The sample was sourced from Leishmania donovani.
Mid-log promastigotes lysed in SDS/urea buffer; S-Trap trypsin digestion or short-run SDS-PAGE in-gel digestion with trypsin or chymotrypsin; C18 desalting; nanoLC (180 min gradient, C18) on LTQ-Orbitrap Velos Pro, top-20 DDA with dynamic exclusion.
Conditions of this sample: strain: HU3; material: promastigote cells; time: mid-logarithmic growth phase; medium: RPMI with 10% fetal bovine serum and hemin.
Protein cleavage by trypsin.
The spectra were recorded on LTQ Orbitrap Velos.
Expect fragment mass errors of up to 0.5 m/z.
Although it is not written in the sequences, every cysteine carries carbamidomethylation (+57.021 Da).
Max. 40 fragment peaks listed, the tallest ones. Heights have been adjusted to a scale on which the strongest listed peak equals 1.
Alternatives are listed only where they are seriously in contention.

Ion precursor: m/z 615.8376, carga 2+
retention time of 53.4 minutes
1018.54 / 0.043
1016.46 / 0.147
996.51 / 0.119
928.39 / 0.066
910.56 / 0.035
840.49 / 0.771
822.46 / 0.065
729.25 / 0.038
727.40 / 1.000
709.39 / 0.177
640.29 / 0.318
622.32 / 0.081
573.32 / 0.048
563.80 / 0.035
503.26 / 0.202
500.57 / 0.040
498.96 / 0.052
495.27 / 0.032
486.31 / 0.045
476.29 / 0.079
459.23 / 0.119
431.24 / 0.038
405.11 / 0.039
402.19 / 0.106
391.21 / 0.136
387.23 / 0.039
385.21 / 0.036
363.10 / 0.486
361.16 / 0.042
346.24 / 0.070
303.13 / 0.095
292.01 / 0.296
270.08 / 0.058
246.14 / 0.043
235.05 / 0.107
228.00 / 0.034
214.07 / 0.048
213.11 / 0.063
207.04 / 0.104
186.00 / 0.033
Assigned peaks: 246.14 [y2 +AR] | 303.13 [y3 +G] | 402.19 [y4 +V] | 503.26 [y5 +T] | 640.29 [y6 +H] | 727.40 [y7 +S] | 840.49 [y8 +I] | 996.51 [y10 +GV] | 498.96 [y10 2+] | 235.05 [b2 +YA] | 292.01 [b3 +G] | 391.21 [b4 +V] | 928.39 [b9] | 385.21 [y4-NH3] | 622.32 [y6-H2O] | 709.39 [y7-H2O] | 822.46 [y8-H2O] | 573.32 [b6-H2O] | 910.56 [b9-H2O] | 207.04 [a2] | 363.10 [a4] | 476.29 [a5]
Proposed peptide: YAGVISHTVGAR
Confidence in the match: very high, 99%
Mods: none | Molecular formula: C54H87N17O16 | Monoisotopic mass: 1229.6517 Da | Share of listed intensity explained: 82% | Bond coverage: 9 of 11 | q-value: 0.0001 | Observed mass: 1229.661 Da | Residues whose order the peaks leave open: Y1-A2, A11-R12